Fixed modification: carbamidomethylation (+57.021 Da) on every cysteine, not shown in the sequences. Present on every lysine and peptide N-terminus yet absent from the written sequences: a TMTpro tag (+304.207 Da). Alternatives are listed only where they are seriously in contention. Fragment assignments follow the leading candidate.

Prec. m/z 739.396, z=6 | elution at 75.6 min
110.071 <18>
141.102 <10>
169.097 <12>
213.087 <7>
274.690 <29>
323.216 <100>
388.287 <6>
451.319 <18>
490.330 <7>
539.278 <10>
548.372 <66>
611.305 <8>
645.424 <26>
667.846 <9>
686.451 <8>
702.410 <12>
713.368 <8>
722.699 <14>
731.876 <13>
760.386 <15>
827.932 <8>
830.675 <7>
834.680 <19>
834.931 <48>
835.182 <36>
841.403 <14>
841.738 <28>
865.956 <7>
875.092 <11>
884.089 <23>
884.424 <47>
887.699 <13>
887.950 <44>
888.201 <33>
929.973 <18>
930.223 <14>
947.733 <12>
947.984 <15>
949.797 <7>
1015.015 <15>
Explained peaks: y(1) 451.319, y(2) 548.372, y(2)++ 274.690, y(3) 645.424, y(3)++ 323.216, b(7)++ 539.278, b(9)++ 611.305, b(10)++ 667.846, b(11)++ 731.876, b(12)++ 760.386, b(17)++ 1015.015, b(18)+++ 722.699, b(20)+++ 841.403, b(21)+++ 884.089, PA-CO internal 141.102, PA internal 169.097, PD internal 213.087, GK internal 490.330, PVGK internal 686.451, GKPD internal 702.410, Imm-H 110.071, b(20)+++ iso1 841.738, b(21)+++ iso1 884.424
Peptide matches:
  GSIDREDGSLQGPIGNQHIY[Phospho]QPVGKPDPAAPPK	highly likely, 90%
Theoretical neutral mass: 4430.3205 Da | Intensity explained: 62% | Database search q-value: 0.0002 | Order taken from the database: G1-D7, G8-S9, P13-Q17, I19-Y20, P22-A30

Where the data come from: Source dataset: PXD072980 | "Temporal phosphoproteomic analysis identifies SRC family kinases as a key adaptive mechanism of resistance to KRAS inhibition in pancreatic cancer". The sample originates from Homo sapiens. The sample: material: pancreatic cancer cells. The protein sample was treated with trypsin for digestion. The peptide ions were fragmented by HCD; the mass spectrometer was Orbitrap Exploris 480.